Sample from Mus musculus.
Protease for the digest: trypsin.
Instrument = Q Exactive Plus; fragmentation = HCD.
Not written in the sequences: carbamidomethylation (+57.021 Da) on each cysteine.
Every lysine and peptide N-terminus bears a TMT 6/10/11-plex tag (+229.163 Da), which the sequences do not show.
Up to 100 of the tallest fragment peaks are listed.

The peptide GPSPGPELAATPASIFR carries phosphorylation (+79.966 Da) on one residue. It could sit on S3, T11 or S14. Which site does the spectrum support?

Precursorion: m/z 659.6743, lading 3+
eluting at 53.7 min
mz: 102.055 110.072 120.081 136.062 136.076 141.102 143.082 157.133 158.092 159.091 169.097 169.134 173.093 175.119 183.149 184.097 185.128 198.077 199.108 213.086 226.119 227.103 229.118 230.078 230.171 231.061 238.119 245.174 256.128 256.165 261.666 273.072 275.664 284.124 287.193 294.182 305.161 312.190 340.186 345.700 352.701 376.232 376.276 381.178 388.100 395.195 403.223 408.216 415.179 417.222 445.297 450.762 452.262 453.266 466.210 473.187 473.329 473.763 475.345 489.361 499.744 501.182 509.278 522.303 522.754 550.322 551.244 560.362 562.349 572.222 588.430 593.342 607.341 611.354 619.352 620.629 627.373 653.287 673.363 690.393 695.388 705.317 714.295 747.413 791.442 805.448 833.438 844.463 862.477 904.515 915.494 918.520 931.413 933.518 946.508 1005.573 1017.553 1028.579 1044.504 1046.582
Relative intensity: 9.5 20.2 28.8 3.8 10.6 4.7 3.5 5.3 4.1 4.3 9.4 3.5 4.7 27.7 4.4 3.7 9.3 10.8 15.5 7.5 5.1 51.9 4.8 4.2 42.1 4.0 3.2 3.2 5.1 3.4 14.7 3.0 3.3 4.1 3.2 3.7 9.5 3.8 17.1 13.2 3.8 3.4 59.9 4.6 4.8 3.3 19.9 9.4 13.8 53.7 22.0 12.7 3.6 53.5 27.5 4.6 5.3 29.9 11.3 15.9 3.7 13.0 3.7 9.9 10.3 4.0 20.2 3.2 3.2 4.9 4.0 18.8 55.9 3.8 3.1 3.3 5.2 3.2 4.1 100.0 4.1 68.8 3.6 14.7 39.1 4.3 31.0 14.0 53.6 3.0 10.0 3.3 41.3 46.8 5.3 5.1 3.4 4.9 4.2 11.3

Take b5 at 705.317, y8 at 862.477 and y9 at 933.518: this evidence fits S3 and not T11. S3, not S14, is consistent with y6 at 690.393, b5 at 705.317 and y8 at 862.477. The site turns out to be S3: GPS(+79.97)PGPELAATPASIFR.

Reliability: 0.99
Fragment matches:
102.055 → imm(E)
120.081 → imm(F)
141.102 → int. PA-28
143.082 → int. AA
157.133 → int. LA-28
158.092 → y1-17
169.097 → int. PA
173.093 → int. AT
175.119 → y1
185.128 → int. LA
199.108 → int. TP
227.103 → int. PE
230.171 → whole tag
238.119 → int. PAS-18
256.128 → int. PAS
256.165 → int. LAA
284.124 → int. GPE
287.193 → b1
305.161 → y2-17
340.186 → int. PEL
345.700 → y6(2+)
381.178 → int. PGPE
453.266 → b3-98
522.303 → y4
550.322 → b4-98
551.244 → b3
593.342 → y5
607.341 → b5-98
673.363 → y6-17
690.393 → y6
705.317 → b5
791.442 → y7
833.438 → b7-98
844.463 → y8-18
862.477 → y8
931.413 → b7
933.518 → y9
1017.553 → b9-98
1028.579 → y10-18
1044.504 → b8